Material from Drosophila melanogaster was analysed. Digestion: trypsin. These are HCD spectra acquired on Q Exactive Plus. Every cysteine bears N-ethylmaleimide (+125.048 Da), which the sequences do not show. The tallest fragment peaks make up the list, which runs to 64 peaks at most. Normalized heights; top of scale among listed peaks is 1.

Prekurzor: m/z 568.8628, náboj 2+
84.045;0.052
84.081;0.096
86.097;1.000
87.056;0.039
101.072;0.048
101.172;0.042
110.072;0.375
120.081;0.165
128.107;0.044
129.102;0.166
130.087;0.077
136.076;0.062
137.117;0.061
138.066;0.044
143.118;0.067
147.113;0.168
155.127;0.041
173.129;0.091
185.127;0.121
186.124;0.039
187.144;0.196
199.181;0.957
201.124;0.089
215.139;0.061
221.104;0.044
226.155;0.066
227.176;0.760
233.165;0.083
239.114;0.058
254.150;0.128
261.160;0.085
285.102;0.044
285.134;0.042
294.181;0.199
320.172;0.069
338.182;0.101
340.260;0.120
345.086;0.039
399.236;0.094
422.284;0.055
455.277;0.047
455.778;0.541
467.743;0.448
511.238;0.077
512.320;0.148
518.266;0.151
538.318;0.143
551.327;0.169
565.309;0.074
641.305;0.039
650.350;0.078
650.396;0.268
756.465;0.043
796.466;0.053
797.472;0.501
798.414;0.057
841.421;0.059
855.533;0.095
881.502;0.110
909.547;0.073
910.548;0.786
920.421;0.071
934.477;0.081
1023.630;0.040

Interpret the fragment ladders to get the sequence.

For the precursor at m/z 568.8628 in charge state 2+, the neutral mass is 1135.711 Da.

From the C-terminus, the y series, with water plus one proton (19.018) as its origin:
y1 185.127: +166.109 = R(+10.01)
y 422.284: +237.157 = residues left unassigned
y 551.327: +129.043 = E
y 650.396: +99.069 = V
y 797.472: +147.076 = F
y 910.548: +113.076 = L/I
y 1023.630: +113.082 = L/I
Step from the final y ion to the whole peptide (MH+): 113.09 = L/I

From a start of one proton (1.007), the b ions read from the N-terminal end:
b2 227.176: +226.169 = a mass that would fit L/I + L/I
b3 340.260: +113.084 = L/I

Putting the steps together: LLLFVE(237.157 Da)R[+10.0083]. This is not a full sequence. Leu and Ile weigh the same, so both are written L.

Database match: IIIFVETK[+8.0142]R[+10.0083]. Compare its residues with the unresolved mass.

TK[+8.0142] weighs 237.157, for the gap of 237.157.
The peptide's calculated mass is 1135.708 Da.

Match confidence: 99%
Assignments: 84.045 immonium E-H2O, 86.097 immonium L/I, 120.081 immonium F, 185.127 y1+, 199.181 a2+, 227.176 b2+, 233.165 internal IF-CO, 261.160 internal IF, 340.260 b3+, 399.236 y6++, 422.284 y3+, 455.778 y7++, 512.320 y8++, 551.327 y4+, 650.396 y5+, 797.472 y6+, 910.548 y7+, 1023.630 y8+